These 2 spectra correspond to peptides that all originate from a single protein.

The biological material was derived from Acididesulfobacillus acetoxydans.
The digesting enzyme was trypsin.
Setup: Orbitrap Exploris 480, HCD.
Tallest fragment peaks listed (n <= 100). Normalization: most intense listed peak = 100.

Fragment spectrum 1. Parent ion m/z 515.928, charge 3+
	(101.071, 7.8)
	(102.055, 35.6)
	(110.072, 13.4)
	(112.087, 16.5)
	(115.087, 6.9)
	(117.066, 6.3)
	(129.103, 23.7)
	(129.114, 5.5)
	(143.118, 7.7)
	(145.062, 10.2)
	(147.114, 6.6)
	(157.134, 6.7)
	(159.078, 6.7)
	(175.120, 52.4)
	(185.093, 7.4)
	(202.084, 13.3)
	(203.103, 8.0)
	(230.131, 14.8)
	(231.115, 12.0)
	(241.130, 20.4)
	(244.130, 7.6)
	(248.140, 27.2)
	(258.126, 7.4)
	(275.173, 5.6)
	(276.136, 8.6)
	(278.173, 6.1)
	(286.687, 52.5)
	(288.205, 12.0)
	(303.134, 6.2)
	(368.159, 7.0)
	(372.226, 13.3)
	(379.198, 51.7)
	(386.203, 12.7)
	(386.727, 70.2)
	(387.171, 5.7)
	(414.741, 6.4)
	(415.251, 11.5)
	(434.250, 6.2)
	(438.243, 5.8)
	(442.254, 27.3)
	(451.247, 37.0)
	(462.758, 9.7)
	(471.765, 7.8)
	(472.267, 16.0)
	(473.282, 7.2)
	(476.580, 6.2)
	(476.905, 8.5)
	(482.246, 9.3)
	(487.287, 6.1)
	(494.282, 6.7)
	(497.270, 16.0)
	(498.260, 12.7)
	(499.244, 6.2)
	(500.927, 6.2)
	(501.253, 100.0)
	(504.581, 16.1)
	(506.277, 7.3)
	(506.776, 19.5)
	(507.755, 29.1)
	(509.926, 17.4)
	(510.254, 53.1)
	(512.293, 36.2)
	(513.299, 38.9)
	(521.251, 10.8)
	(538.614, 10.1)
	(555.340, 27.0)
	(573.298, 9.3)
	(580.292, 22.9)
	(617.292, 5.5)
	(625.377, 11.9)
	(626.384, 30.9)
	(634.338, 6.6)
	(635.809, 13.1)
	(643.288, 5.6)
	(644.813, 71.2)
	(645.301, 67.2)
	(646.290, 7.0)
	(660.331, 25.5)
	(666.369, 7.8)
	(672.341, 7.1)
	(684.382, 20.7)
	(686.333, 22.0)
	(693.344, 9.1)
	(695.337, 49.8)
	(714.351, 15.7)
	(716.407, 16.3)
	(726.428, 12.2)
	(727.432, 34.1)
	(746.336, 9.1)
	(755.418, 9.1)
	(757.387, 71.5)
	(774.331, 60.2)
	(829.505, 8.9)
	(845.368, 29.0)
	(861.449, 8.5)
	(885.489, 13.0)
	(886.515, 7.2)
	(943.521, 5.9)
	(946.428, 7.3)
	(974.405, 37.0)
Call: TREEEEAELQRR
ID confidence: 99%
Labelled peaks:
- y(1), 175.120
- y(4) 2+, 286.687
- y(6) 2+, 386.727
- y(7) 2+, 451.247
- y(9) 2+, 580.292
- y(10) 2+, 644.813
- y(11) 3+, 482.246
- b(6), 774.331
- b(7), 845.368
- b(8), 974.405
- b(11) 2+, 686.333
- y(3)-NH3, 442.254
- y(4)-NH3, 555.340
- y(4)-NH3 2+, 278.173
- y(5)-NH3, 684.382
- y(6)-NH3, 755.418
- y(10)-H2O 2+, 635.809
- y(11)-NH3 2+, 714.351
- b(2)-NH3, 241.130
- a(6), 746.336
- p-H2O 3+, 509.926
- p-NH3 3+, 510.254
- imm. Q, 101.071
- imm. E, 102.055
- imm. R-NH3, 112.087
- imm. R, 129.114
Looks chimeric with: SGGTTISHLR (2+, m/z 514.78): b(2) 145.062, b(3) 202.084, y(2) 288.205, b(4) 303.134, y(4) 512.293, y(5) 625.377, y(6) 726.428

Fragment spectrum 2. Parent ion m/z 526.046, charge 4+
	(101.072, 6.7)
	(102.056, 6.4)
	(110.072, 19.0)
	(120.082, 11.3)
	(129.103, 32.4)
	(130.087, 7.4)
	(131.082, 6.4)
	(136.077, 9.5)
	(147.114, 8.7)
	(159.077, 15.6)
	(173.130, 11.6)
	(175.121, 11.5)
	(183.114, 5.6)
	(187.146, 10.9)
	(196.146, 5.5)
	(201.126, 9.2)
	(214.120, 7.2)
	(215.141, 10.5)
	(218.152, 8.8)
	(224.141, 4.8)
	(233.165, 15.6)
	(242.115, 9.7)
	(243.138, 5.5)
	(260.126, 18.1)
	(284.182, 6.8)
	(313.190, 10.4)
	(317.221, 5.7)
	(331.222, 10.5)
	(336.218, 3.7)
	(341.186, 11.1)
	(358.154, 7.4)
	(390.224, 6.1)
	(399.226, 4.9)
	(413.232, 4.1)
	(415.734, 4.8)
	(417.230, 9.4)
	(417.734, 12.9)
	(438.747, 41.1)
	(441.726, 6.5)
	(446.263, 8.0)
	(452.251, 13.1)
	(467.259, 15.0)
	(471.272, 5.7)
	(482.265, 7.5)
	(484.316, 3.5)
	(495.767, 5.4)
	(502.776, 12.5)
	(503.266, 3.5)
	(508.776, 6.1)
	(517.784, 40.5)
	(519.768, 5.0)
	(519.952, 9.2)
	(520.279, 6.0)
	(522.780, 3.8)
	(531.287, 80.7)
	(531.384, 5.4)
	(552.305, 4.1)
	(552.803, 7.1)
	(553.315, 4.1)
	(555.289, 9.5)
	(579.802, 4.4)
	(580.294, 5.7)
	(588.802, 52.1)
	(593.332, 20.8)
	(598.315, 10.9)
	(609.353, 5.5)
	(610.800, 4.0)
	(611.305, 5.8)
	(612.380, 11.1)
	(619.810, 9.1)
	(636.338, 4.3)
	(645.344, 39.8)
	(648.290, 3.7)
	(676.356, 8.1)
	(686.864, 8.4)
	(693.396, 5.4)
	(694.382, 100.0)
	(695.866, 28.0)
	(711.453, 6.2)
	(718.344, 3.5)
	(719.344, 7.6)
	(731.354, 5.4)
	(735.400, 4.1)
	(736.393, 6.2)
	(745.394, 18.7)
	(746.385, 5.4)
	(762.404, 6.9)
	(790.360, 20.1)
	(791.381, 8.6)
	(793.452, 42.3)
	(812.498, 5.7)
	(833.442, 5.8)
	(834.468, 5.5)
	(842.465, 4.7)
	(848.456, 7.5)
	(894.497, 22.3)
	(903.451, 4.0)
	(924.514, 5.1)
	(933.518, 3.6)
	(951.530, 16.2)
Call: IKEIQVTLDGPQPVHDRR
ID confidence: 98%
Labelled peaks:
- y(1), 175.121
- y(2), 331.222
- y(6) 2+, 390.224
- y(8) 2+, 502.776
- y(9) 2+, 531.287
- y(10) 2+, 588.802
- y(11) 2+, 645.344
- y(12) 2+, 695.866
- y(13) 2+, 745.394
- b(4), 484.316
- b(5), 612.380
- b(6), 711.453
- b(7), 812.498
- y(6)-NH3, 762.404
- y(9)-NH3 2+, 522.780
- y(10)-H2O 2+, 579.802
- y(10)-NH3 2+, 580.294
- y(11)-H2O 2+, 636.338
- y(12)-H2O 2+, 686.864
- y(13)-H2O 2+, 736.393
- imm. Q, 101.072
- imm. E, 102.056
- imm. H, 110.072
Looks chimeric with: TGTVTFEVAK (2+, m/z 526.79): y(1) 147.114, b(2) 159.077, y(2) 218.152, b(3) 260.126, y(3) 317.221, y(4) 446.263, y(5) 593.332, y(6) 694.382, y(7) 793.452, y(8) 894.497

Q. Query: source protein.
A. 4Fe4S-binding SPASM domain protein (DEACI_2036, A0A8S0WGU8).

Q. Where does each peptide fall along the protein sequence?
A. TREEEEAELQRR (68-79), IKEIQVTLDGPQPVHDRR (197-214).

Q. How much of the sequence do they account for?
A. The peptides cover 30 of the 452 residues, i.e. 7%.